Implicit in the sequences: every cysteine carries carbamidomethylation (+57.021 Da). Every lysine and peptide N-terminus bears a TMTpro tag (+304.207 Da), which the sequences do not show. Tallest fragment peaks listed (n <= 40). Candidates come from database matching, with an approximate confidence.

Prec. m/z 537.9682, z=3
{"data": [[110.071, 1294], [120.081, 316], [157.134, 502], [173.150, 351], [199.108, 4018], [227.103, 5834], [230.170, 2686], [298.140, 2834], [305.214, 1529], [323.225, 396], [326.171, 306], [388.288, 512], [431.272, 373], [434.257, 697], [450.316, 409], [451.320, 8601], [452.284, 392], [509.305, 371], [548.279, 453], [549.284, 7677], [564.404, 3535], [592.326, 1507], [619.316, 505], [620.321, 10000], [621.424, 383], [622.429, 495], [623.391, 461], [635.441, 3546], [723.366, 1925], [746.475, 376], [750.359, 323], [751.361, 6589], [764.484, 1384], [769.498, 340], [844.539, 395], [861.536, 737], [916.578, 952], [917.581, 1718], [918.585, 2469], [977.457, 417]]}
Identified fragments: int(PE-28) = 199.108, int(PE) = 227.103, int(PEA) = 298.140, intact tag = 305.214, y5^2 = 431.272, b1 = 434.257, y1 = 451.320, b2 = 549.284, y2 = 564.404, a3 = 592.326, b3 = 620.321, y3 = 635.441, a4 = 723.366, y4-18 = 746.475, b4 = 751.361, y4 = 764.484, y5 = 861.536, b6 = 977.457
ID: EDAMPEALK
Confidence in the match: 99%
Modified residues: only the fixed ones | Monoisotopic mass: 1610.8835 Da | Protein's organism: Homo sapiens | Precursor neutral mass: 1610.883 Da | Residues the ladder does not order: none

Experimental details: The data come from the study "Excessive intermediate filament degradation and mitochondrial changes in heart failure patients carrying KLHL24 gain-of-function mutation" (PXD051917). The biological material was derived from Homo sapiens. The study asks how a gain-of-function mutation in the ubiquitin ligase adaptor KLHL24 causes heart failure. It compares patient-derived induced pluripotent stem cell cardiomyocytes carrying the mutation with gene-repaired isogenic controls by TMT proteomics, and patient left ventricle tissue with control tissue by label-free proteomics. Protease for the digest: trypsin. Spectra were recorded on Orbitrap Exploris 480 using HCD fragmentation.